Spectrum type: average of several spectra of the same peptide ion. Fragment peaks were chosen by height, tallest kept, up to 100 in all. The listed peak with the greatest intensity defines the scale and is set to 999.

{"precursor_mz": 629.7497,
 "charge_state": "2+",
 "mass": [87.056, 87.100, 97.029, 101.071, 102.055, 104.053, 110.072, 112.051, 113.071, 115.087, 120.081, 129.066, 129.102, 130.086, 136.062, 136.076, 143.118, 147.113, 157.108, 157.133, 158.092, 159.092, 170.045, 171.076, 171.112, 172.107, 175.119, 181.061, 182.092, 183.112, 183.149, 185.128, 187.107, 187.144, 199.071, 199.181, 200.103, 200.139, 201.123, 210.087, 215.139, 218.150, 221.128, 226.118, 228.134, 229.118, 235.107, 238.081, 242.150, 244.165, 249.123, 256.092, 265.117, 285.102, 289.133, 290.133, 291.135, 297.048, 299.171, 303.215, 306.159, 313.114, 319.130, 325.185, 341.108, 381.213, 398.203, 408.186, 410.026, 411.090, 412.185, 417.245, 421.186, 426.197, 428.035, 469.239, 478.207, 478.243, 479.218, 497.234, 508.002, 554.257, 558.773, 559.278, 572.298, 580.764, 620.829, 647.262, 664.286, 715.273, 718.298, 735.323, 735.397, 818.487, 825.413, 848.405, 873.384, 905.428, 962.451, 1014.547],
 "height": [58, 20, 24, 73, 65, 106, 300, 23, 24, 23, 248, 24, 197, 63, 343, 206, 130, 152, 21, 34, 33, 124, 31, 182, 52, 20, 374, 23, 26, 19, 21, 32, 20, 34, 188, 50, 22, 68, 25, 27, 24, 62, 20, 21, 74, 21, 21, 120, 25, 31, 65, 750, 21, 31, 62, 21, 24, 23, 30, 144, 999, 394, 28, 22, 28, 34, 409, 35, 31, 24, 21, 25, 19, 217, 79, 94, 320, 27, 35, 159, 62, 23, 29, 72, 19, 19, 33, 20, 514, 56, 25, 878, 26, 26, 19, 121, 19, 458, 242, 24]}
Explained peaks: {"Imm-E": 102.055, "Imm-M": 104.053, "int GI-CO": 143.118, "y1-H2O": 157.108, "int IA-CO": 157.133, "y1-NH3": 158.092, "Imm-W": 159.092, "int GI": 171.112, "y1": 175.119, "int IA": 185.128, "b2-H3PO4": 199.071, "int GGI": 228.134, "int GIA": 242.150, "b3-H3PO4": 256.092, "y2-NH3": 289.133, "y2-NH3 iso1": 290.133, "b2": 297.048, "int GGIA": 299.171, "y2": 306.159, "b4-H3PO4": 313.114, "b4": 411.090, "y3": 421.186, "b5-H3PO4": 426.197, "y4": 478.207, "y4 iso1": 479.218, "b6-H3PO4": 497.234, "p-H3PO4(2+)": 580.764, "y5-NH3": 647.262, "y5": 664.286, "y6-NH3": 718.298, "y6": 735.323, "y7": 848.405, "y8": 905.428, "y9": 962.451}
Interpretation: S[Phospho]EGGIAWGDMR [99%]
PTMs: phosphorylation on S1
Molecular formula: C49H76N15O20PS
Theoretical neutral mass: 1257.4849 Da
Intensity explained: 61%
Bonds covered: 9 of 10
Source protein: Putative gluconeogenesis factor (ybhK, P75767)
Residues: 54-64
Taxon: Escherichia coli

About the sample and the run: The sample was prepared from Escherichia coli. Fragmentation was done with HCD.